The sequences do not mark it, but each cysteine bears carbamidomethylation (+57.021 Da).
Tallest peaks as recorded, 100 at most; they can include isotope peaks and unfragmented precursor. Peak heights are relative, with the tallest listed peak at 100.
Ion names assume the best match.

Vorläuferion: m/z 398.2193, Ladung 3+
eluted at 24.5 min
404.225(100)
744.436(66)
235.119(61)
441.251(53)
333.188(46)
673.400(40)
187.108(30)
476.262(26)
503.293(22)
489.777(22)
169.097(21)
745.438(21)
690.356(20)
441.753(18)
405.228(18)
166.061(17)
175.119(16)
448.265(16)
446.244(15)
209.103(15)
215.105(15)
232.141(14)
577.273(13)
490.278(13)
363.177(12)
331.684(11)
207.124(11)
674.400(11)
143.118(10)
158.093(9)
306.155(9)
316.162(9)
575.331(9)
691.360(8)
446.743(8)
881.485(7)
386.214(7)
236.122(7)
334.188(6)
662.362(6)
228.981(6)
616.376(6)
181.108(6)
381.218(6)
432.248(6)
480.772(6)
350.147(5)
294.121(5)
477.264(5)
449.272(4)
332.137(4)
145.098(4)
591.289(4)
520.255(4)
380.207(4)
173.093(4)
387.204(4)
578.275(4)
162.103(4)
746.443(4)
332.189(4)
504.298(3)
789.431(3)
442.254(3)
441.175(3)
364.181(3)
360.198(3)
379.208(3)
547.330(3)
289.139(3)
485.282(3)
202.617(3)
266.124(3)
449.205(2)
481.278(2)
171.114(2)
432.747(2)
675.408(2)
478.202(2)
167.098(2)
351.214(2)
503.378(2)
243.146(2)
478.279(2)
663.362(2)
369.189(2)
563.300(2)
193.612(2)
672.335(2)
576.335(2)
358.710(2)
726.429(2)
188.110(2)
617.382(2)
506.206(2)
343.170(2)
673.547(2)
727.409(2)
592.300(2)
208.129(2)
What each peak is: 175.119 [y1 +R], 232.141 [y2 +G], 333.188 [y3 +T], 167.098 [y3^2], 404.225 [y4 +A], 202.617 [y4^2], 503.293 [y5 +V], 616.376 [y6 +L], 673.400 [y7 +G], 744.436 [y8 +A], 881.485 [y9 +H], 441.251 [y9^2], 489.777 [y10^2 +P], 215.105 [b2 +VD], 520.255 [b5 +PHA], 577.273 [b6 +G], 289.139 [b6^2], 690.356 [b7 +L], 789.431 [b8 +V], 158.093 [y1-NH3], 316.162 [y3-NH3], 386.214 [y4-H2O], 387.204 [y4-NH3], 193.612 [y4-H2O^2], 485.282 [y5-H2O], 243.146 [y5-H2O^2], 726.429 [y8-H2O], 727.409 [y8-NH3], 432.248 [y9-H2O^2], 480.772 [y10-H2O^2], 187.108 [a2], 662.362 [a7], 143.118 [internal-GL-CO], 145.098 [internal-AT-CO], 171.114 [internal-GL], 173.093 [internal-AT], 181.108 [internal-HA-CO], 207.124 [internal-PH-CO], 209.103 [internal-HA], 235.119 [internal-PH], 266.124 [internal-HAG], 306.155 [internal-PHA], 350.147 [internal-DPH], 363.177 [internal-PHAG], 379.208 [internal-HAGL], 476.262 [internal-PHAGL], 575.331 [internal-PHAGLV], 188.110 [a2 isotope], 208.129 [internal-PH-CO isotope], 236.122 [internal-PH isotope], 334.188 [y3 isotope], 364.181 [internal-PHAG isotope], 405.228 [y4 isotope], 432.747 [y9-H2O^2 isotope], 441.753 [y9^2 isotope], 442.254 [y9^2 2nd isotope], 477.264 [internal-PHAGL isotope], 481.278 [y10-H2O^2 isotope], 490.278 [y10^2 isotope], 504.298 [y5 isotope], 576.335 [internal-PHAGLV isotope], 578.275 [b6 isotope], 617.382 [y6 isotope], 663.362 [a7 isotope], 674.400 [y7 isotope], 675.408 [y7 2nd isotope], 691.360 [b7 isotope], 745.438 [y8 isotope], 746.443 [y8 2nd isotope]
Possible sequences:
1. VDPHAGLVATGR [near certain]
PTMs: none; Molecular formula: C51H85N17O16; Cleavages seen: 10 of 11; Residues whose order the peaks leave open: V1-D2

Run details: Recorded for this sample: organism: Metallosphaera javensis; material: whole cells; treatment: none (host monoculture). Protein cleavage by trypsin. Mass spectrometer Orbitrap Exploris 480, fragmentation HCD.